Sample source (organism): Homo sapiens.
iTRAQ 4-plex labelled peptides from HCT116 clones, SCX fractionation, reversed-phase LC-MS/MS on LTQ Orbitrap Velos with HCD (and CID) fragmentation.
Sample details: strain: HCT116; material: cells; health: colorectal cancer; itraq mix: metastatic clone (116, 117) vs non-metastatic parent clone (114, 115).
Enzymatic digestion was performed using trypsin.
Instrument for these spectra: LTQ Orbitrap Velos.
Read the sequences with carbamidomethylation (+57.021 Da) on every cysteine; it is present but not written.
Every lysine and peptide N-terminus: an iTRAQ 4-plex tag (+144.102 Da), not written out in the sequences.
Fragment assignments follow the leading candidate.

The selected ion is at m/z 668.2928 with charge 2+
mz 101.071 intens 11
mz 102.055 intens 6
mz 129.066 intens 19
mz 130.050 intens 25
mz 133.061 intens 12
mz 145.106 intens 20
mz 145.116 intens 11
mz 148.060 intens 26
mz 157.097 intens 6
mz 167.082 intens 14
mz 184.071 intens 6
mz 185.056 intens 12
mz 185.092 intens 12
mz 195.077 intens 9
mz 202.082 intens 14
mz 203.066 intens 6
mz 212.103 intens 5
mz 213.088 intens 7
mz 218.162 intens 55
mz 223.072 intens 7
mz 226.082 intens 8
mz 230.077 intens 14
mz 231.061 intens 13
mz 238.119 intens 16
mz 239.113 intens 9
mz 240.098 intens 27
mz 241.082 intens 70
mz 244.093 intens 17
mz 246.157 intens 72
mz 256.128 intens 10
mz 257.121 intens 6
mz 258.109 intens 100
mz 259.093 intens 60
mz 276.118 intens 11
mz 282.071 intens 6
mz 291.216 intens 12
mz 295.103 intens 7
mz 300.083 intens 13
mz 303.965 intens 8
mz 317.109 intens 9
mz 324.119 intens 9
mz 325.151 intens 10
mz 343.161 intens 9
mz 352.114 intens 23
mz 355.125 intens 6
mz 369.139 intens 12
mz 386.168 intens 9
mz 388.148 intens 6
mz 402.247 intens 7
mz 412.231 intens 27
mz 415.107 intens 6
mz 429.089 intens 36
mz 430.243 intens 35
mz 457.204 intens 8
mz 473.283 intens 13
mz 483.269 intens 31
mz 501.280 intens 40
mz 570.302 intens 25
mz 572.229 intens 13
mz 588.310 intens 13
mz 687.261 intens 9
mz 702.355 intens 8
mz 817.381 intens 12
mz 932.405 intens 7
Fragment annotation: y1 +E 148.060, y2 +Q 276.118, b1 +T 246.157, b3 +PS 430.243, b4 +A 501.280, b5 +S 588.310, b6 +N 702.355, b7 +D 817.381, b8 +D 932.405, y1-H2O 130.050, y2-H2O 258.109, y2-NH3 259.093, y3-H2O 386.168, b3-H2O 412.231, b4-H2O 483.269, b5-H2O 570.302, a1 218.162, a3 402.247, a4 473.283, internal-PS-CO 157.097, internal-PS-H2O 167.082, internal-SN-H2O 184.071, internal-PS 185.092, internal-SN 202.082, internal-DD-CO 203.066, internal-ND 230.077, internal-DD 231.061, internal-PSA-H2O 238.119, internal-DQ 244.093, internal-PSA 256.128, internal-SND 317.109, internal-PSAS 343.161, internal-ASND 388.148, internal-PSASN 457.204, internal-PSASND 572.229, Q immonium 101.071, E immonium 102.055
ID: TPSASNDDQQE
Confidence: 99%
Chemical formula: C49[13C]3H82N15[15N]O25
Calculated monoisotopic mass: 1334.5708 Da
Mass error: +0.2 ppm
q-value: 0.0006
Neutral mass: 1334.571 Da
Residues whose order the peaks leave open: P2-S3